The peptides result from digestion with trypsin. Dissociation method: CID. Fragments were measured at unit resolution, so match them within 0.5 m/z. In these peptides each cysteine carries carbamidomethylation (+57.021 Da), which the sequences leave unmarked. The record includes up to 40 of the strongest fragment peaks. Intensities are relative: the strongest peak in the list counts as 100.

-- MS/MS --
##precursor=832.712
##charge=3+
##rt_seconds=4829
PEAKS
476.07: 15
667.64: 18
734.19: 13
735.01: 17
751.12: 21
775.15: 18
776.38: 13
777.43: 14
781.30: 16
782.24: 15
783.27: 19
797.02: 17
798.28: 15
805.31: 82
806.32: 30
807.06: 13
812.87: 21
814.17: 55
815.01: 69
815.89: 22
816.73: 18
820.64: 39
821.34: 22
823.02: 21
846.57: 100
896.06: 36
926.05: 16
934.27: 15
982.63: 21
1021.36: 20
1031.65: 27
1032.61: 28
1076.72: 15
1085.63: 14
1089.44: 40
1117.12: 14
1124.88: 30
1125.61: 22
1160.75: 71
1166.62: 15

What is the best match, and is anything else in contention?
YYDTYVPFLLEASNDDNSDVR (confidence 99%)

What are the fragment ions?
y4 476.07, y12^2 667.64, y14^2 798.28, b6 805.31, b6 iso1 806.32, y7 820.64, y15^2 846.57, y16^2 896.06, y8 934.27, y9 1021.36, y19^2 1085.63

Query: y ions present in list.
y4, y7, y8, y9, y12, y14, y15, y16 and y19.

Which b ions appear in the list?
b6.

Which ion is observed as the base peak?
At m/z 846.57: y15^2, corresponding to the last 15 residues (PFLLEASNDDNSDVR), charge 2+.